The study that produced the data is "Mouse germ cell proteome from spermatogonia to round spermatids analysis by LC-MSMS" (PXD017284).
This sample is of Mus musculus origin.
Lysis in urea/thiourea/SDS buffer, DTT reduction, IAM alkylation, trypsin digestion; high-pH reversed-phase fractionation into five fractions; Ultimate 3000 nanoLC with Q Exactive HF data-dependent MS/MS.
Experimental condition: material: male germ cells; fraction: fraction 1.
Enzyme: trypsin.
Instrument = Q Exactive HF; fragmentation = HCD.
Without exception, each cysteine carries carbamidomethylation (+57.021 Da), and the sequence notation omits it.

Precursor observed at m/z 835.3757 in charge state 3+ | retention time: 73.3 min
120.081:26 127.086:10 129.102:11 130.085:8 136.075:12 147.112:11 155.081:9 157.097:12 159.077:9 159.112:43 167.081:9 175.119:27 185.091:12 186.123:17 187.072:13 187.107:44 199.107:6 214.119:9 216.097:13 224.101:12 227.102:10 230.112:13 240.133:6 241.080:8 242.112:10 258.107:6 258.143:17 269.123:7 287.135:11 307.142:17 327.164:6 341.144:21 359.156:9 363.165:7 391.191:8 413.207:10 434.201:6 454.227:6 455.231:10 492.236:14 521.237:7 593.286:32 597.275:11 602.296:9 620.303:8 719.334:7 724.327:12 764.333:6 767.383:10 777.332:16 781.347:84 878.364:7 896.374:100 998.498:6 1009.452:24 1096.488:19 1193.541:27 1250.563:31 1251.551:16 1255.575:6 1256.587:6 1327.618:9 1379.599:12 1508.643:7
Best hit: SVASQFFTQEEGPSIDGMTTSER - very high, 99%
PTMs: none | Monoisotopic mass: 2503.1173 Da | Precursor error: -4.8 ppm | Cleavages seen: 16 of 22 | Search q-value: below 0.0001 | Species: Mus musculus | Residues the ladder does not order: S1-V2, S4-F6, F7-Q9, S21-E22
What each peak is: {"896.374": "y8", "781.347": "y7", "187.107": "b2", "159.112": "a2", "593.286": "y5", "1250.563": "y12", "175.119": "y1", "1193.541": "y11", "120.081": "imm F", "1009.452": "y9", "341.144": "TQE-H2O internal", "1096.488": "y10", "258.143": "b3", "492.236": "y4", "187.072": "EG internal", "230.112": "TQ internal", "216.097": "SQ internal", "157.097": "PS-CO internal", "724.327": "y6", "185.091": "PS internal", "224.101": "GPS-H2O internal", "1379.599": "y13", "597.275": "y11²⁺", "287.135": "y2-NH3", "242.112": "GPS internal", "127.086": "GP-CO internal", "155.081": "GP internal", "167.081": "PS-H2O internal", "602.296": "b6-H2O", "159.077": "AS internal", "359.156": "TQE internal", "620.303": "b6", "391.191": "y3", "363.165": "SQF internal", "1508.643": "y14", "878.364": "y8-H2O", "258.107": "QE internal", "240.133": "b3-H2O", "327.164": "b4-H2O", "434.201": "ASQF internal"}